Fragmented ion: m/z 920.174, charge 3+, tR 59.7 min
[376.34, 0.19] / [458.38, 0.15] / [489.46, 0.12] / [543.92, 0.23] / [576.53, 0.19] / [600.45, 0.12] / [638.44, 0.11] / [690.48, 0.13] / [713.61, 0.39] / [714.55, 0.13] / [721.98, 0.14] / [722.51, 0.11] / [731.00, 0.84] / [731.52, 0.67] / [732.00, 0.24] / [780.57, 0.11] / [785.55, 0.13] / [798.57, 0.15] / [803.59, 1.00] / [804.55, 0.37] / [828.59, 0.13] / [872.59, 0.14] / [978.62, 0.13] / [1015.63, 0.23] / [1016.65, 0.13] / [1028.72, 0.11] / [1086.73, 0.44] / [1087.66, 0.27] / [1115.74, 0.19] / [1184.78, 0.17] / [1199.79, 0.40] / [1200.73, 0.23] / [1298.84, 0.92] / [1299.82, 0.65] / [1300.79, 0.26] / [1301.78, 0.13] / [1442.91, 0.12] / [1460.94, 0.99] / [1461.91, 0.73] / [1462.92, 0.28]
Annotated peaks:
| m/z | ion |
|---|---|
| 376.34 | y_1 +K(tmt) |
| 489.46 | y_2 +L |
| 576.53 | y_3 +S |
| 713.61 | y_4 +H |
| 828.59 | y_5 +N(deam) |
| 1028.72 | y_7 +IS |
| 1115.74 | y_8 +S |
| 1460.94 | y_11 +PTF |
| 731.00 | y_11++ |
| 780.57 | y_12++ +V |
| 978.62 | y_16++ |
| 458.38 | b_2 +(tmt)-LN(deam) |
| 690.48 | b_4 +MT |
| 803.59 | b_5 +L |
| 1015.63 | b_7 +PD |
| 1086.73 | b_8 +A |
| 543.92 | b_8++ |
| 1199.79 | b_9 +L |
| 600.45 | b_9++ |
| 1298.84 | b_10 +V |
| 1442.91 | y_11-H2O |
| 721.98 | y_11-H2O++ |
| 785.55 | b_5-H2O |
| 872.59 | y_14++ or a_6 |
| 714.55 | y_4 13C |
| 804.55 | b_5 13C |
| 1016.65 | b_7 13C |
| 1087.66 | b_8 13C |
| 1200.73 | b_9 13C |
| 1299.82 | b_10 13C |
| 1461.91 | y_11 13C |
Peptide call: (tmt)-LN(deam)MTLPDALVPTFSISN(deam)HSLK(tmt) [0.95]
Elemental formula: C119[13C]8H206N26[15N]2O37S | Calculated mass: 2757.5028 Da | Intensity explained: 83% | Bonds covered: 14 of 20 | Species: Mus musculus | Precursor neutral mass: 2757.500 Da | Order not fixed by the main ion series: L1-N2, M3-T4, P6-D7, P11-F13, I15-S16

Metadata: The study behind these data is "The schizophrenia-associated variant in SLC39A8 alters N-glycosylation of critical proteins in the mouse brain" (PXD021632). Species sampled: Mus musculus. Digestion was done with trypsin. Instrument and fragmentation method: Orbitrap Fusion Lumos, CID. Fragment masses are of low resolution, good to about 0.5 m/z.